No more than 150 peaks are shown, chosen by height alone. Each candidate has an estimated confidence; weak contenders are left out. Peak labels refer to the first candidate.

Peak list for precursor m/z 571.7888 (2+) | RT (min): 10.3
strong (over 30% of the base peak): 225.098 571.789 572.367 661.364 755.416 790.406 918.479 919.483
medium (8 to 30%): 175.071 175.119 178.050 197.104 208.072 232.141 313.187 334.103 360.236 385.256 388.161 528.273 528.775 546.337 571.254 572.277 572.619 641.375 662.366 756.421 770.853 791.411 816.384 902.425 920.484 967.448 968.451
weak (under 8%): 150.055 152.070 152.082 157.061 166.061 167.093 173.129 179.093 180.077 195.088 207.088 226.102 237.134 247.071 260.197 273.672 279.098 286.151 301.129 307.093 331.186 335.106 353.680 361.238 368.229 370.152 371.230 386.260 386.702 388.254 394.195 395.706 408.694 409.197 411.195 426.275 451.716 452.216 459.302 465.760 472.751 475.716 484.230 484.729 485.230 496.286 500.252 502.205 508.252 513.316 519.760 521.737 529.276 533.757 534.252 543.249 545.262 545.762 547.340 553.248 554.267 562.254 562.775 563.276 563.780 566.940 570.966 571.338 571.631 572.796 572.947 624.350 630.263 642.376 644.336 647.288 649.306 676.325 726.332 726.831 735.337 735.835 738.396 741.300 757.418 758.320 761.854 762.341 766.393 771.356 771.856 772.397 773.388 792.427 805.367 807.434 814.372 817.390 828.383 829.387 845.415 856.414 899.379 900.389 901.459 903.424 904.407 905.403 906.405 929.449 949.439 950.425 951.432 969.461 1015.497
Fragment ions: {"175.119": "y1", "197.104": "a2", "207.088": "b2-H2O", "225.098": "b2", "226.102": "b2 iso1", "301.129": "int. HY", "368.229": "y3-NH3", "370.152": "b3-H2O", "385.256": "y3", "386.260": "y3 iso1", "388.161": "b3", "496.286": "y4-NH3", "502.205": "b4", "513.316": "y4", "519.760": "y8-NH3^2", "528.273": "y8^2", "528.775": "y8^2 iso1", "529.276": "y8^2 iso2", "563.276": "prec-NH3^2", "563.780": "prec-NH3^2 iso1", "571.789": "prec^2", "624.350": "y5-NH3", "630.263": "b5", "641.375": "y5", "642.376": "y5 iso1", "738.396": "y6-NH3", "741.300": "b6-NH3", "755.416": "y6", "756.421": "y6 iso1", "757.418": "y6 iso2", "758.320": "b6", "901.459": "y7-NH3", "918.479": "y7", "919.483": "y7 iso1", "920.484": "y7 iso2"}
Assignment: SHYNQQPLR, probability 99%
PTMs: none
Elemental formula: C49H75N17O15
Theoretical neutral mass: 1141.5629 Da
Explained intensity: 42%
Cleavages seen: 7 of 8
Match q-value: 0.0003
Measured neutral mass: 1141.563 Da
Stretches of unproven order: P7-L8

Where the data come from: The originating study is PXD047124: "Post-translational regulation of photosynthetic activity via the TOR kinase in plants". Sample source (organism): Nicotiana benthamiana. The sample: material: leaf; treatment: vehicle (DMSO). Digestion was done with trypsin. Acquisition details: instrument Q Exactive, fragmentation HCD.